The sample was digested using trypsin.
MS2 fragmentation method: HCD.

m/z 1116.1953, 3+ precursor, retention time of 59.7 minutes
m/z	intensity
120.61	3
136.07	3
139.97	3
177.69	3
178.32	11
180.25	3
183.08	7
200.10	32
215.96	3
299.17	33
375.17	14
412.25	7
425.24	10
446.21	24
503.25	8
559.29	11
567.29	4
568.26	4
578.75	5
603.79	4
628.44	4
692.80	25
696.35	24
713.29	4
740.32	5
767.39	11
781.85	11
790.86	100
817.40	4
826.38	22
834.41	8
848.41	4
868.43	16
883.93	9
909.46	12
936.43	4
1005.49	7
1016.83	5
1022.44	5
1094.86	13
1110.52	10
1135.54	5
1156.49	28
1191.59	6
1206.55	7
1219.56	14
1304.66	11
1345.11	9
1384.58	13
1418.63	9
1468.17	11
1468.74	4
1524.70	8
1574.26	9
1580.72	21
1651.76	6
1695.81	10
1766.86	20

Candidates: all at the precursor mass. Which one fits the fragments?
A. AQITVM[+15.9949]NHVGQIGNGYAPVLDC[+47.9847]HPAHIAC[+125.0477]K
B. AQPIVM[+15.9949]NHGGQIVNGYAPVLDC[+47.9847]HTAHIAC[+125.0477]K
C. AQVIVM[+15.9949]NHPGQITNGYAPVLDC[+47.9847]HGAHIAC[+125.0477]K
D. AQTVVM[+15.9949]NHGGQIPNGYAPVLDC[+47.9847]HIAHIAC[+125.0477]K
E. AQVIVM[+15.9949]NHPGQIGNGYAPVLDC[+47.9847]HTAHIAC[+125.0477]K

Candidate E.

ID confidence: probable
Assignments: 183.08 = b2-NH3, 200.10 = b2, 299.17 = b3, 375.17 = y2, 412.25 = b4, 425.24 = internal-PVLD, 446.21 = y3, 503.25 = y8^2, 559.29 = y4, 567.29 = internal-PGQIGN, 578.75 = y9^2, 692.80 = y11^2, 696.35 = y5, 713.29 = internal-PVLDC[+47.9847]H, 767.39 = y6, 781.85 = y13-H2O^2, 790.86 = y13^2, 826.38 = y14^2, 848.41 = b16^2, 868.43 = y7, 883.93 = b17^2, 909.46 = b8, 936.43 = y16^2, 1005.49 = y8, 1094.86 = prec-CH4SO^3, 1110.52 = prec-NH3^3, 1156.49 = y9, 1191.59 = b11, 1219.56 = y22^2, 1304.66 = b12, 1345.11 = y24^2, 1384.58 = y11, 1418.63 = y25^2, 1468.17 = y26^2, 1524.70 = y27^2, 1574.26 = y28^2, 1580.72 = y13, 1651.76 = y14, 1695.81 = b16, 1766.86 = b17